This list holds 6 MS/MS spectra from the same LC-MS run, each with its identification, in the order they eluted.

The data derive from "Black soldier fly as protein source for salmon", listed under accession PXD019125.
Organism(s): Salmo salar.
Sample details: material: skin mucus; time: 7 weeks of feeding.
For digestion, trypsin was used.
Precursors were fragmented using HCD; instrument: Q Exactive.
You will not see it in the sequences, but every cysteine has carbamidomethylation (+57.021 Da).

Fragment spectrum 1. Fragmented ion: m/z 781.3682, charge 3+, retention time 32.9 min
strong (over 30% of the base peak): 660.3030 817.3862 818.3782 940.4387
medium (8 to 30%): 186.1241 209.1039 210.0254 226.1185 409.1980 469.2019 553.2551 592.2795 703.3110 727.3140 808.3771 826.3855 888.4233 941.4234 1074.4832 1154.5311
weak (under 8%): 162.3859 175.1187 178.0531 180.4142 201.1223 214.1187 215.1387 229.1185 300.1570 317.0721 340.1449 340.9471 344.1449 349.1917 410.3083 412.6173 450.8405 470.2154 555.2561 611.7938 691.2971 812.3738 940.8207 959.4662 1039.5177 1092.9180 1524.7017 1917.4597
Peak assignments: int NV-CO at 186.1241; y2-NH3 at 201.1223; b2 at 209.1039; int NV at 214.1187; int PQ at 226.1185; int DL at 229.1185; int LDA at 300.1570; b3 at 340.1449; int DLD at 344.1449; y3 at 349.1917; y7(2+) at 409.1980; int PQQD at 469.2019; b5 at 553.2551; y5 at 592.2795; y6-NH3 at 703.3110; b7 at 727.3140; b8-H2O at 808.3771; y7 at 817.3862; b8 at 826.3855; y8 at 888.4233; b9 at 940.4387; y9 at 959.4662; b10 at 1039.5177; y10 at 1074.4832; b11 at 1154.5311; b15 at 1524.7017
What it could be: {"AHMNVSSVNVDLDAAPQQDMAK selected as M+1": "very high"}
Bond coverage: 14 of 21 | Protein's organism: Salmo salar

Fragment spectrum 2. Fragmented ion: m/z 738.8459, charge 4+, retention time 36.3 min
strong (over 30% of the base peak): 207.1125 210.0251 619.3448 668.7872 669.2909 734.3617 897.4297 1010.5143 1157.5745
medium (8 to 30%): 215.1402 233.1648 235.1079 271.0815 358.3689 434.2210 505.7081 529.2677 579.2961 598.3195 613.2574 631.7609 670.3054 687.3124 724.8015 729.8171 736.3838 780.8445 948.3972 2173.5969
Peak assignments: a2 at 207.1125; b2 at 235.1079; y4 at 434.2210; y10(2+) at 579.2961; y6 at 619.3448; y7 at 734.3617; y8 at 897.4297; y9 at 1010.5143; y10 at 1157.5745
What it could be: {"FSPDGNRFCTAGADGQIFLYDGKTGEK selected as M+1": "high"}
Bond coverage: 7 of 26

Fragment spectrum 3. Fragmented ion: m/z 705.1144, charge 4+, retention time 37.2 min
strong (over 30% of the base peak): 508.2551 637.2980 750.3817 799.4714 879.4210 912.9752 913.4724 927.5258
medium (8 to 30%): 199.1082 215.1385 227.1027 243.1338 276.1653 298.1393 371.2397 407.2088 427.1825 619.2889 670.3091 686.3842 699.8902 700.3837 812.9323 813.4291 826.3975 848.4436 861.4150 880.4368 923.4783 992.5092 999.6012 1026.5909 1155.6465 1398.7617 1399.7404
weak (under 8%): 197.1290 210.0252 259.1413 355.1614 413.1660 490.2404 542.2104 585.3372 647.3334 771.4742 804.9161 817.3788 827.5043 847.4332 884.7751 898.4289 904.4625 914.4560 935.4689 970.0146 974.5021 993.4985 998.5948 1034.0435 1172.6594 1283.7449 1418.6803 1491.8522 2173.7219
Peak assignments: int TI-H2O at 197.1290; int PE-CO at 199.1082; int TI at 215.1385; int PE at 227.1027; int EL at 243.1338; y2-NH3 at 259.1413; y2 at 276.1653; int PEA at 298.1393; y3 at 407.2088; int DPEA at 413.1660; int PEAE at 427.1825; y4-H2O at 490.2404; y4 at 508.2551; b5 at 585.3372; y5-H2O at 619.2889; y5 at 637.2980; b6 at 686.3842; b12(2+) at 699.8902; y6 at 750.3817; a7 at 771.4742; b7 at 799.4714; b14(2+) at 812.9323; b14(2+) iso1 at 813.4291; b15(2+) at 848.4436; y7-H2O at 861.4150; y7 at 879.4210; b16-NH3(2+) at 904.4625; b16(2+) at 912.9752; b16(2+) iso1 at 913.4724; b8 at 927.5258; y8-H2O at 974.5021; y8 at 992.5092; a9 at 998.5948; a9 iso1 at 999.6012; b9 at 1026.5909; b18(2+) at 1034.0435; b10 at 1155.6465; b11 at 1283.7449; b12 at 1398.7617; y12 at 1418.6803
What it could be: {"VVRTETIQVEKDPEAELEIETMTR selected as M+1": "very high"}
Bond coverage: 17 of 23

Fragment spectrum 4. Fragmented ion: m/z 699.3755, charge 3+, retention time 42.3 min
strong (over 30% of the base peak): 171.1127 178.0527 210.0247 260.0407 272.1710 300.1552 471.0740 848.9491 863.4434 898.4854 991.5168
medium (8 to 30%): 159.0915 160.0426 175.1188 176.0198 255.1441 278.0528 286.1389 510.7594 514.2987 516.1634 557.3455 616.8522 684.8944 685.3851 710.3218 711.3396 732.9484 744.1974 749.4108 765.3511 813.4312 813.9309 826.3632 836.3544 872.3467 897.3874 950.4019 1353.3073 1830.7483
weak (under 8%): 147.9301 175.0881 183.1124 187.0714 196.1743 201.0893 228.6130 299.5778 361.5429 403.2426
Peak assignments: b2 at 171.1127; y1 at 175.1188; int GE at 187.0714; y2-NH3 at 255.1441; y2 at 272.1710; int GEV at 286.1389; b3 at 300.1552; b9(2+) at 510.7594; y4 at 514.2987; y13(2+) at 813.4312; y13(2+) iso1 at 813.9309; y14(2+) at 848.9491; y7 at 863.4434; y15(2+) at 898.4854; y17(2+) at 991.5168
What it could be: {"LGEVAEQHRLVAMFLEPR selected as M+1": "very high"}
Bond coverage: 10 of 17

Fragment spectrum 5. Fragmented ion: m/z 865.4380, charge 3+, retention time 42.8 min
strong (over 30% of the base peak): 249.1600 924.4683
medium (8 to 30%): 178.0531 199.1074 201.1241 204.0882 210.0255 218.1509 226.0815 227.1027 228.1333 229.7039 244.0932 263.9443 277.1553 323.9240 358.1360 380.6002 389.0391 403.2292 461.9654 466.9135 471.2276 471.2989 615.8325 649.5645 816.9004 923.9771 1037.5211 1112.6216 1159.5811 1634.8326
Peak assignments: y2-NH3 at 201.1241; y2 at 218.1509; a2 at 249.1600; b2 at 277.1553; int NEN at 358.1360; y4 at 403.2292; y11(2+) at 615.8325; y15(2+) at 816.9004; y17(2+) at 923.9771; y19(2+) at 1037.5211
What it could be: {"YINENLTIATDDLGRECLVNAAK selected as M+1": "high"}
Bond coverage: 7 of 22 | Protein's organism: Salmo salar

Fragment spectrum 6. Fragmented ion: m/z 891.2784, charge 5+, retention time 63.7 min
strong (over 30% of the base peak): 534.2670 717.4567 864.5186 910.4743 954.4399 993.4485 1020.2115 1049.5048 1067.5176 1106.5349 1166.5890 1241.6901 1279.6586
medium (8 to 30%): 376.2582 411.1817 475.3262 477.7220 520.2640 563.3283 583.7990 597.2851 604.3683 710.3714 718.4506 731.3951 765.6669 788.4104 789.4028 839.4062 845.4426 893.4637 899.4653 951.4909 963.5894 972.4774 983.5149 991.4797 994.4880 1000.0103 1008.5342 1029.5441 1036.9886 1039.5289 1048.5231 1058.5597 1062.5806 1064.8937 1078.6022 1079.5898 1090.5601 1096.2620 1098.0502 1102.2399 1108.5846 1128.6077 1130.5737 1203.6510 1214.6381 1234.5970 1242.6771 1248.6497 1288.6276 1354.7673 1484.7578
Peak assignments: y3 at 376.2582; b3 at 411.1817; y4 at 475.3262; b8(2+) at 477.7220; b9(2+) at 534.2670; int PVHTK at 563.3283; b10(2+) at 583.7990; b5 at 597.2851; y5 at 604.3683; b6 at 710.3714; y6 at 717.4567; b7 at 839.4062; y7 at 864.5186; b8 at 954.4399; y8 at 963.5894; y26(3+) at 1020.2115; a9 at 1039.5289; b9-H2O at 1049.5048; b9 at 1067.5176; y9 at 1078.6022; y29(3+) at 1128.6077; b10 at 1166.5890; y10 at 1241.6901; y21(2+) at 1248.6497; b11 at 1279.6586; y11 at 1354.7673
What it could be: {"CLHSVLEDLVLIPVHTKPEDSVKELDELYDVFLEVTKK selected as M+2": "very high"}
Bond coverage: 19 of 37